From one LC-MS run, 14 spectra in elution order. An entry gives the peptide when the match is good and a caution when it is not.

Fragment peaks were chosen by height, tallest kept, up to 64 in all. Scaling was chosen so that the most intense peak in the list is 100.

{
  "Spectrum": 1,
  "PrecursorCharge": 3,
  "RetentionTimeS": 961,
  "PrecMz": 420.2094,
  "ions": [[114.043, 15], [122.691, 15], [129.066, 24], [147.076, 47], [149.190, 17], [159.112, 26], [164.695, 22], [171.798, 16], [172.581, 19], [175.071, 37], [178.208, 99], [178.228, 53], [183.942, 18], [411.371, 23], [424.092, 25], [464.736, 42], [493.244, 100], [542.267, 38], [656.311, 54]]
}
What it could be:
1) SSVSK[+114.0429]NHTER, 90%
Mods: a diglycine remnant of ubiquitin on K5
Bonds covered: 4 of 9
From protein: E3 ubiquitin-protein ligase RNF213 (RNF213, Q63HN8)
Residues: 2669-2678
Annotation: y7²⁺ (493.24), y5 (656.31), a2 (147.08), y4 (542.27), b2 (175.07)

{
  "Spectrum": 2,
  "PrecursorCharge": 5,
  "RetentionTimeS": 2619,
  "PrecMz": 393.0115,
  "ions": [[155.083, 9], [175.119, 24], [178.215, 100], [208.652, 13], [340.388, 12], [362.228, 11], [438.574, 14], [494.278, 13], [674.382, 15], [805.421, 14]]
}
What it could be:
1) K[+114.0429]EAYVHKSVMEELKR, 45%
2) KEAYVHK[+114.0429]SVMEELKR, 45%
The fragments leave the site open.
Annotation (best match): y1 (175.12), y5 (674.38), y6 (805.42), y3²⁺ (208.65)

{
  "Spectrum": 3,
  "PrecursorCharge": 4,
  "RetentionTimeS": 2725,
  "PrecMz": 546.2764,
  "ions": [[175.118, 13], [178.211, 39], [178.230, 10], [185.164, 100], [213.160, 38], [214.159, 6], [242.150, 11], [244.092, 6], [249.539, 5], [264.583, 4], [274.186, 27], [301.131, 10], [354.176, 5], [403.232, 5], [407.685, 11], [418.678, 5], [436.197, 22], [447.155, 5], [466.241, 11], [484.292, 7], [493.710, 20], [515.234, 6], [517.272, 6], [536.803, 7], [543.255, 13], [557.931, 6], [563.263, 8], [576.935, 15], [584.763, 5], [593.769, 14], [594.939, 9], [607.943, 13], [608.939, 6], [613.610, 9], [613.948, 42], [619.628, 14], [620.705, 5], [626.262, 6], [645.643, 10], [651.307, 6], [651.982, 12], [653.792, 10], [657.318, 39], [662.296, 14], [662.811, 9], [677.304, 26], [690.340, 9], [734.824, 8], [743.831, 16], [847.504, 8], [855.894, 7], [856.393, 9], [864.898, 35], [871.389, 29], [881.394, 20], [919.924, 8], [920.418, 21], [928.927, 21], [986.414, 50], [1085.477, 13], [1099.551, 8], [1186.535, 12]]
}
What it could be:
1) LVESADTPKASK[+114.0429]GSYMEVR, 55%
2) LVESADTPK[+114.0429]ASKGSYMEVR, 35%
The fragments leave the site open.
From protein: Protein ELFN1 (ELFN1, P0C7U0)
Residues: 511-529
Annotation (best match): a2 (185.16), y17³⁺ (657.32), b2 (213.16), y2 (274.19), y1 (175.12), y18³⁺ (690.34), b11 (1099.55), y3 (403.23)

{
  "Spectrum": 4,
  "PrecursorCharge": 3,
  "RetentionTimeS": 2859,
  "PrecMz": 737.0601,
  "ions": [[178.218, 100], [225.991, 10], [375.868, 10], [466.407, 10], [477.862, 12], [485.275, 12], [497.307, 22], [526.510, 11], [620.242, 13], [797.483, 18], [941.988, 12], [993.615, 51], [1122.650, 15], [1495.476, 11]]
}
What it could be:
1) IK[+114.0429]ELNNTC[+57.0215]EPVVTQPKPK, 60%
Annotation: y9 (993.62), y9²⁺ (497.31), y7 (797.48), y10 (1122.65), b3 (485.28)

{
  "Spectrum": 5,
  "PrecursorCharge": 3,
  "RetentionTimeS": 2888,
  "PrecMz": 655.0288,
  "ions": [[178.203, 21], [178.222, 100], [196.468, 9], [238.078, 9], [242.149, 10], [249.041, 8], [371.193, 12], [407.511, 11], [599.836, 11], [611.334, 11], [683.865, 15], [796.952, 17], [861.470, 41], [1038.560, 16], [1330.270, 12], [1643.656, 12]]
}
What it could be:
1) IQEILTQVK[+114.0429]QHQQQK, 85%
2) IQEILTQVKQHQQQK[+114.0429], 5%
The fragments leave the site open.
Mods: a diglycine remnant of ubiquitin on K9
Bonds covered: 4 of 14
From protein: Insulin-like growth factor 2 mRNA-binding protein 3 (IGF2BP3, O00425)
Residues: 553-567
Annotation (best match): y13²⁺ (861.47), y12²⁺ (796.95), y7 (1038.56), y10²⁺ (683.87), b3 (371.19), b2 (242.15)

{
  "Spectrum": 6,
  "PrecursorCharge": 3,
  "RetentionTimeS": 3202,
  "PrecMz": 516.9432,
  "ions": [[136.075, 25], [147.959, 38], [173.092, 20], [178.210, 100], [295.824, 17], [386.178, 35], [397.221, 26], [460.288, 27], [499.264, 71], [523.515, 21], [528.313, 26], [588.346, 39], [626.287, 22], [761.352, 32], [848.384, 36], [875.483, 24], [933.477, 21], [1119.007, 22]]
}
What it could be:
1) RNDIFDSLQK[+114.0429]AK, 80%
2) RNDIFDSLQKAK[+114.0429], 20%
The fragments leave the site open.
From protein: Exopolyphosphatase PRUNE1 (PRUNE1, Q86TP1)
Residues: 211-222
Annotation (best match): b4 (499.26), y4 (588.35), b7 (848.38), b3 (386.18), b6 (761.35), y3 (460.29)

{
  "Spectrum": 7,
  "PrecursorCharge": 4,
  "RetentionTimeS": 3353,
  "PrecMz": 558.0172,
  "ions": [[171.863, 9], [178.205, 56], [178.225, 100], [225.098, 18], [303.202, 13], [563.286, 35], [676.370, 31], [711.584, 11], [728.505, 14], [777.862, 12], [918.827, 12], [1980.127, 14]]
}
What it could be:
1) SHVATC[+57.0215]SK[+114.0429]YQNYIMEGVK, 60%
Annotation: y5 (563.29), y6 (676.37), b2 (225.10), y3 (303.20)

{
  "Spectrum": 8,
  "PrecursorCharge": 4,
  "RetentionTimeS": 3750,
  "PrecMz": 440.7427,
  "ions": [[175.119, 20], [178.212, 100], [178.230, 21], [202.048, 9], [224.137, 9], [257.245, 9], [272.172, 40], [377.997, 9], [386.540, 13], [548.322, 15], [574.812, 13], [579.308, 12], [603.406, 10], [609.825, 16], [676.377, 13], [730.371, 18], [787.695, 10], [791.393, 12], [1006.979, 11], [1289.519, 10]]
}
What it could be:
1) LWK[+114.0429]ALDKDQYLPR, 80%
2) LWKALDK[+114.0429]DQYLPR, 20%
The fragments leave the site open.
From protein: E3 ubiquitin-protein ligase RNF213 (RNF213, Q63HN8)
Residues: 1495-1507
Annotation (best match): y2 (272.17), y1 (175.12), y10²⁺ (609.83), y4 (548.32), y5 (676.38), y6 (791.39)

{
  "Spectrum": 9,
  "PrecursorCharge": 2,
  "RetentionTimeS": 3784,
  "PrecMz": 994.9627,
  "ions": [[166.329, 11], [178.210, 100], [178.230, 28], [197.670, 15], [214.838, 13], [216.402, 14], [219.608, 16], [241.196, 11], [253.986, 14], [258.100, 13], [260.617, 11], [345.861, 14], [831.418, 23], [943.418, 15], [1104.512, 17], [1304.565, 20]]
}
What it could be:
1) [-17.0265]-QMLSK[+114.0429]EADASPASAGIC[+57.0215]R, 60%
Annotation: y8 (831.42), y13 (1304.57), y11 (1104.51)

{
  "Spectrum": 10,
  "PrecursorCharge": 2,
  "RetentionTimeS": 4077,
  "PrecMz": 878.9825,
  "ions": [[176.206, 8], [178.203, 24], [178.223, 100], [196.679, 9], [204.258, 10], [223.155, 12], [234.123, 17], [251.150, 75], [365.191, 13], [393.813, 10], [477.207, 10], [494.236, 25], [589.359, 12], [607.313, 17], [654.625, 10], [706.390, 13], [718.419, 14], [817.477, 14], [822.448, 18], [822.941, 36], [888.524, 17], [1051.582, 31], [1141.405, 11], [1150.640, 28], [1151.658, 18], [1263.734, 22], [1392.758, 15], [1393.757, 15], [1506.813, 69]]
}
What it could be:
1) LHNEIVYAVEK[+114.0429]LSK, 95%
Mods: a diglycine remnant of ubiquitin on K11
Bonds covered: 10 of 13
From protein: E3 ubiquitin-protein ligase RNF213 (RNF213, Q63HN8)
Residues: 4890-4903
Annotation: b2 (251.15), y12 (1506.81), y8 (1051.58), y9 (1150.64), b4 (494.24), y10 (1263.73), y13²⁺ (822.45), y7 (888.52), b5 (607.31), y11 M+1 (1393.76), y11 (1392.76), y5 (718.42), y6 (817.48), b6 (706.39), b3 (365.19), a2 (223.16), y4 (589.36), b4-NH3 (477.21)

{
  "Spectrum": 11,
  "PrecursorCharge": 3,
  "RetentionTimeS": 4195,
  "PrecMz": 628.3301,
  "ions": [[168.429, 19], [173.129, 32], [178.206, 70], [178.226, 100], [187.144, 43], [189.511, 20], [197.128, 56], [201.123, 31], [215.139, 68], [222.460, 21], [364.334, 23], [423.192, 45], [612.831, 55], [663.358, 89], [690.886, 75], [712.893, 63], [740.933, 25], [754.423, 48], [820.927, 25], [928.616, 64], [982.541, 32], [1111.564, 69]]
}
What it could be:
1) ELDTVTLEDIK[+114.0429]EHVK, 65%
2) ELDTVTLEDIKEHVK[+114.0429], 35%
The fragments leave the site open.
From protein: 26S proteasome non-ATPase regulatory subunit 3 (PSMD3, O43242)
Residues: 66-80
Annotation (best match): y10²⁺ (663.36), y8 (1111.56), a2 (215.14), y11²⁺ (712.89), y9²⁺ (612.83), y5 (754.42), y7 (982.54), int TV-CO (173.13), int TV (201.12), y13²⁺ (820.93)

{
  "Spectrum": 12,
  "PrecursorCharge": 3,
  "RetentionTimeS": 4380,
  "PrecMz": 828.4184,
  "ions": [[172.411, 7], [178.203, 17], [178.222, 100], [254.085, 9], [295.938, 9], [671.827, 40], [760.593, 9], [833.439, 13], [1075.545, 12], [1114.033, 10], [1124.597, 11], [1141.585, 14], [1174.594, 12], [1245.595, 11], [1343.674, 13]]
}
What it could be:
1) K[+114.0429]QIWTLEQPPDEAGSAAVC[+57.0215]LR, 60%
Annotation: y13²⁺ (671.83), b8 (1141.59), y8 (833.44), y12 (1245.60)

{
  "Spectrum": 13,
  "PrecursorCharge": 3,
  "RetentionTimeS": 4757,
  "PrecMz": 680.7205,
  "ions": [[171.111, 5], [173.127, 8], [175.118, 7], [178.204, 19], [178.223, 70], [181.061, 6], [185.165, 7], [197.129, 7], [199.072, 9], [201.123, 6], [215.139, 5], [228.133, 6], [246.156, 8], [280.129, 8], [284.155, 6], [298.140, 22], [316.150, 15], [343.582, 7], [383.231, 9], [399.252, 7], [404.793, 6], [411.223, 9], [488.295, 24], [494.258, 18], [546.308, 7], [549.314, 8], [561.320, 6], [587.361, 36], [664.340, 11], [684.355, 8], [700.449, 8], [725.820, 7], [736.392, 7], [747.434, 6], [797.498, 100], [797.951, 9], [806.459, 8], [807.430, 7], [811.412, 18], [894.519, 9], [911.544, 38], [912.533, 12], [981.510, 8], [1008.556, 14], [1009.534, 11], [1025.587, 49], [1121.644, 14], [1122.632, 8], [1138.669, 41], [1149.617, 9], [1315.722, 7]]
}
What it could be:
1) ESVLTATSILNNPIVK[+114.0429]AR, 99%
Mods: a diglycine remnant of ubiquitin on K16
Bonds covered: 12 of 17
From protein: DBIRD complex subunit ZNF326 (ZNF326, Q5BKZ1)
Residues: 444-461
Annotation: y6 (797.50), y8 (1025.59), y9 (1138.67), y7 (911.54), y4 (587.36), y3 (488.30), b3-H2O (298.14), b3 (316.15), y9-NH3 (1121.64), y8-NH3 (1008.56), y16²⁺ (912.53), y7-NH3 (894.52), b2-H2O (199.07), b4-H2O (411.22), y14-NH3²⁺ (797.95), y14²⁺ (806.46), y5 (700.45), int SI-CO (173.13), b7-H2O (684.36), y2 (246.16), int LT-H2O (197.13), y6²⁺ (399.25), y1 (175.12), y13-NH3²⁺ (747.43), int LN (228.13), int SI (201.12), y9-NH3²⁺ (561.32), int LT (215.14)

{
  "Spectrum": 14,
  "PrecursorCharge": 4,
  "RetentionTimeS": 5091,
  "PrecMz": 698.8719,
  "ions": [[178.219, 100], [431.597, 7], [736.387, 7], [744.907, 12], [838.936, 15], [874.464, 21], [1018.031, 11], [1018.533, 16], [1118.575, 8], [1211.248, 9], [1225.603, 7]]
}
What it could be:
1) ATTLSNAVSSLASTGLSLTK[+114.0429]VDEREK, 55%
2) ATTLSNAVSSLASTGLSLTKVDEREK[+114.0429], 5%
The fragments leave the site open.
Annotation (best match): y15²⁺ (874.46), y18²⁺ M+1 (1018.53), y14²⁺ (838.94), y12²⁺ (744.91), y18²⁺ (1018.03), y8 (1118.58), y12-NH3²⁺ (736.39)

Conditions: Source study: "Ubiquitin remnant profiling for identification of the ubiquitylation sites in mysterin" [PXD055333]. The origin of the sample is Homo sapiens. Sample conditions: strain: HEK293T; material: cells; genotype: mysterin ATPase mutant (K2426A/K2775A) overexpression; extract: K-ε-GG ubiquitin remnant peptide enrichment. The sample was digested using trypsin. The measurements used Orbitrap Fusion Lumos as the mass spectrometer and HCD for fragmentation.